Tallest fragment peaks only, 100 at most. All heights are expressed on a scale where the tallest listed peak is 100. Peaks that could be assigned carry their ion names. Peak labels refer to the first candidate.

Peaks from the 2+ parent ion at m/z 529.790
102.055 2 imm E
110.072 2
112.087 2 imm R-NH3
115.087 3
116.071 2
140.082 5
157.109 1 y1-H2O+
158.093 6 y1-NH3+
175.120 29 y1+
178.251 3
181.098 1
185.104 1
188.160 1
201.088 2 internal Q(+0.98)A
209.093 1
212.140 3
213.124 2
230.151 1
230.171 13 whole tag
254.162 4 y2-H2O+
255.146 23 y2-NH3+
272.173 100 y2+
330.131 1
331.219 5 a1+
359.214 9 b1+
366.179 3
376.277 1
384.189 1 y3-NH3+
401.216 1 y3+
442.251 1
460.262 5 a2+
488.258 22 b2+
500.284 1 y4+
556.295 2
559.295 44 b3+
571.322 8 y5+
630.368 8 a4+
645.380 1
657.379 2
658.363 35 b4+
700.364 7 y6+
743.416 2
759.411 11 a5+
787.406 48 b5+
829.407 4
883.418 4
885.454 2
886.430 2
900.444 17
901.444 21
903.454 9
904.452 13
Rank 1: (+229.16)-EQ(+0.98)AVEPR
Probability correct: 99%
Elemental formula: C42[13C]4H76N11[15N]O16 | Backbone bonds with an ion: 6 of 6 | Source protein: Translation initiation factor IF-2 (infB, Q24UI6) | Organism: Desulfitobacterium hafniense | Observed mass: 1057.565 Da

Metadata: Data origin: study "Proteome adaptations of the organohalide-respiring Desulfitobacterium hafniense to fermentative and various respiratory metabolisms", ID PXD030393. The sample is from Desulfitobacterium hafniense DCB-2. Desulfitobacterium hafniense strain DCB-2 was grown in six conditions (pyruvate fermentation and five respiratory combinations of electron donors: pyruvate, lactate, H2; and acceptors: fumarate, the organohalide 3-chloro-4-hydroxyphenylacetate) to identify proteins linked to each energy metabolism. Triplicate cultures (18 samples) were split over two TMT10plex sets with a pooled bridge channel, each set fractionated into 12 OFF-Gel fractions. Conditions of this sample: strain: DCB-2; material: cells; extract: OFF-Gel peptide fraction; fraction: 01. Digestion protease: trypsin. Spectra were recorded on Orbitrap Fusion Lumos using HCD fragmentation.